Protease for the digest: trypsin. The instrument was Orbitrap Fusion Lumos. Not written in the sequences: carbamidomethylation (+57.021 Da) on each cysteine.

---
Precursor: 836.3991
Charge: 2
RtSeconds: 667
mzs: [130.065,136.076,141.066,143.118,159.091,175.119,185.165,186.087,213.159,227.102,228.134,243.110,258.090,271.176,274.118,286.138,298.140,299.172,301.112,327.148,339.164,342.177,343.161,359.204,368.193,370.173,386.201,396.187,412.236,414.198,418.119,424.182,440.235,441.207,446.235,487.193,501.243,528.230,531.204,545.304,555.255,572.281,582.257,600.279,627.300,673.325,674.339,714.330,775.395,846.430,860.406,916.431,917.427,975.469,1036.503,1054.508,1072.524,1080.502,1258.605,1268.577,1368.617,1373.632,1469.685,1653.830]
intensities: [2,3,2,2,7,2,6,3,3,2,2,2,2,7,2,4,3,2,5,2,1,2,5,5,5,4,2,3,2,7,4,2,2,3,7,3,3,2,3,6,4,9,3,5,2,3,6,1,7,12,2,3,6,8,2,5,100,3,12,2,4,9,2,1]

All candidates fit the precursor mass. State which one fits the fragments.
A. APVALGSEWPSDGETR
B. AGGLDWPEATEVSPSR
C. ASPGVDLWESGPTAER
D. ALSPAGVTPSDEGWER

B = AGGLDWPEATEVSPSR. The matched b and y ions number 2 for A, 15 for B, 2 for C and 2 for D.

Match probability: 0.99
Peaks accounted for: 159.091 immonium W, 175.119 y1, 186.087 b3, 227.102 PE internal, 228.134 GGL internal, 271.176 a4, 286.138 GLD internal, 298.140 PEA internal, 299.172 b4, 342.177 y3-17, 343.161 GGLD internal, 359.204 y3, 386.201 a5, 396.187 b5-18, 414.198 b5, 446.235 y4, 528.230 PEATE internal, 545.304 y5, 572.281 a6, 600.279 b6, 627.300 PEATEV internal, 674.339 y6, 775.395 y7, 846.430 y8, 975.469 y9, 1054.508 y10-18, 1072.524 y10, 1258.605 y11, 1373.632 y12, 1469.685 y13-17